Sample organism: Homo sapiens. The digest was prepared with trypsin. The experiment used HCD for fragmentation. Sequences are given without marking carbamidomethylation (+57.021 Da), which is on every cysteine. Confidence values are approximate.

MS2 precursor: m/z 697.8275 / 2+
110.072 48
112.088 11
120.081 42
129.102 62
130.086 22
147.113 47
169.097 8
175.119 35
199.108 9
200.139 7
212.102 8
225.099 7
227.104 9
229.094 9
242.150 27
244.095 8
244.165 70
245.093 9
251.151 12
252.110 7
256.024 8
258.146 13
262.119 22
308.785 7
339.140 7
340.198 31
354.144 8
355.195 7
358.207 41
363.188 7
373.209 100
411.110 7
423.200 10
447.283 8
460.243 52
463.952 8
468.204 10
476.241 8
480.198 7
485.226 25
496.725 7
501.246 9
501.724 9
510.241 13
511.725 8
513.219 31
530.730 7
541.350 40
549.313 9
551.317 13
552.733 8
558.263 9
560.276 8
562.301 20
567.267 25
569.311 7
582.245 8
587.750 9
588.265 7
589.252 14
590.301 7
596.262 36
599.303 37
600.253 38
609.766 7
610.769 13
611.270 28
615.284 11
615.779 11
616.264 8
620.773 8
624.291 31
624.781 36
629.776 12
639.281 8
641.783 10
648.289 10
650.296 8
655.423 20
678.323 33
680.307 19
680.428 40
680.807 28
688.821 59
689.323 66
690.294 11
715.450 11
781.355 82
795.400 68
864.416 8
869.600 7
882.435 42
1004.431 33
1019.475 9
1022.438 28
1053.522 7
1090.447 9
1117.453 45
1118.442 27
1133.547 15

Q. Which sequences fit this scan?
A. {"FNGGHSPTHSPEK": 0.99}

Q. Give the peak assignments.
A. 373.21 is y3, 795.40 is y7, 689.32 is p-NH3^2, 129.10 is y1-H2O, 688.82 is p-H2O^2, 460.24 is y4, 110.07 is immonium H, 147.11 is y1, 882.44 is y8, 120.08 is immonium F, 600.25 is b6, 624.78 is b12^2, 1004.43 is b10-H2O, 513.22 is b5, 624.29 is y12^2, 1022.44 is b10, 567.27 is y11^2, 485.23 is a5, 130.09 is y1-NH3, 262.12 is b2, 1133.55 is y11, 510.24 is y9^2, 258.15 is y2-H2O, 615.78 is b12-H2O^2, 615.28 is y12-H2O^2, 423.20 is HSPT internal, 468.20 is b9^2, 227.10 is PE internal, 199.11 is PT internal, 558.26 is y11-H2O^2, 1019.48 is y9, 229.09 is NGG internal, 245.09 is b2-NH3, 501.25 is y9-H2O^2, 582.25 is b6-H2O, 864.42 is y8-H2O, 511.73 is b10^2, 616.26 is b12-NH3^2, 355.20 is y3-H2O, 252.11 is GGH internal, 339.14 is GGHS internal, 225.10 is HS internal

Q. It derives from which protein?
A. CD2-associated protein (CD2AP, Q9Y5K6), residues 505 to 517.

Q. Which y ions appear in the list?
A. y1, y3, y4, y7, y8, y9, y11 and y12.

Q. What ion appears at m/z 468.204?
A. m/z 468.204 is labelled b9^2, which refers to the first 9 residues (FNGGHSPTH), charge 2+.

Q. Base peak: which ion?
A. m/z 373.209 is y3: the last 3 residues (PEK), charge 1+.